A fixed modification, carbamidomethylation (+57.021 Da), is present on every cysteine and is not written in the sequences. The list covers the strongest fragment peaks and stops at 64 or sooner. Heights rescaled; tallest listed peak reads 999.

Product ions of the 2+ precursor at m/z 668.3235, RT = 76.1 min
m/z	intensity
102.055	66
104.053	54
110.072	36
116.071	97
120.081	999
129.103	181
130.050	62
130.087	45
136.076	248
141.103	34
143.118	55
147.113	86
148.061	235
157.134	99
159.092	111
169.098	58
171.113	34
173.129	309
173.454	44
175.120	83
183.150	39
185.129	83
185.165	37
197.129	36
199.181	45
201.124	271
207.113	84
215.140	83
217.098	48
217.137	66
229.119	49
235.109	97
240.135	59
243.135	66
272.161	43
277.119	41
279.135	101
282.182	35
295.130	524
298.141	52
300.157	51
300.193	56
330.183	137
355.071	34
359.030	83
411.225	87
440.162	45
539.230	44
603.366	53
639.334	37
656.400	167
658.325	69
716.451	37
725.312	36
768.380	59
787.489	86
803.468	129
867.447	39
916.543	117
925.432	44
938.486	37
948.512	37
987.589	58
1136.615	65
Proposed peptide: TVVWNGPMGVFE, low, 60%
Assignments:
102.055	E immonium
104.053	M immonium
120.081	F immonium
130.050	y1-18
148.061	y1
159.092	W immonium
173.129	a2
201.124	b2
277.119	y2-18
282.182	b3-18
295.130	y2
300.193	b3
639.334	b6-18
925.432	b9-17

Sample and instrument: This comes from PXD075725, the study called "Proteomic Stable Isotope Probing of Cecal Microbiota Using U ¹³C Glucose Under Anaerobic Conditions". Experimental condition: organism: mouse cecal microbiota; treatment: 100% U-13C glucose labelling; medium: deoxygenated M9 medium with 0.3 g/L sodium thioglycolate; setting: anaerobic incubation. Digested with trypsin. Setup: Orbitrap Fusion Lumos, HCD.